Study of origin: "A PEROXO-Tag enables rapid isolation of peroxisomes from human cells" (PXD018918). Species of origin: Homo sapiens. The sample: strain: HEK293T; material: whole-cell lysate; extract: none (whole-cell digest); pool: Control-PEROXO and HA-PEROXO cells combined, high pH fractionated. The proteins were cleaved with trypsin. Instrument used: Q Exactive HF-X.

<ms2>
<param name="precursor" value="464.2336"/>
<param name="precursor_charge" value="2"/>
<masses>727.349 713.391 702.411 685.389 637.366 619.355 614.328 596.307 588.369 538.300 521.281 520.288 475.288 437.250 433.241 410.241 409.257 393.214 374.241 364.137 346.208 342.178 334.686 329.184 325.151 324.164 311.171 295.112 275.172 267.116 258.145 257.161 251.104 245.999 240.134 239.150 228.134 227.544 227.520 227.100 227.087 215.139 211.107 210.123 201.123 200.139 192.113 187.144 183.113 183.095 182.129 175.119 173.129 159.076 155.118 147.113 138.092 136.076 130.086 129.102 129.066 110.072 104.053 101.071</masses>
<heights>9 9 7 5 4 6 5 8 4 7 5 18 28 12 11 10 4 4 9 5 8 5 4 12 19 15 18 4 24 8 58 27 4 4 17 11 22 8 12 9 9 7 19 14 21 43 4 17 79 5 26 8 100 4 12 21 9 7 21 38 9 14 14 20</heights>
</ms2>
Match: SLMYSAQK
Certainty: 99%
Formula: C40H66N10O13S
Precursor error: -0.5 ppm
Bond coverage: 6 of 7
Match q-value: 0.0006
Taxon: Homo sapiens
Neutral mass: 926.453 Da
Peak assignments:
101.071 immonium Q
104.053 immonium M
129.102 y1-H2O
130.086 y1-NH3
136.076 immonium Y
147.113 y1
159.076 int(SA)
173.129 a2
183.113 b2-H2O
201.123 b2
251.104 int(YS)
257.161 y2-H2O
258.145 y2-NH3
267.116 int(MY-CO)
275.172 y2
295.112 int(MY)
329.184 y3-NH3
346.208 y3
433.241 y4
596.307 y5
727.349 y6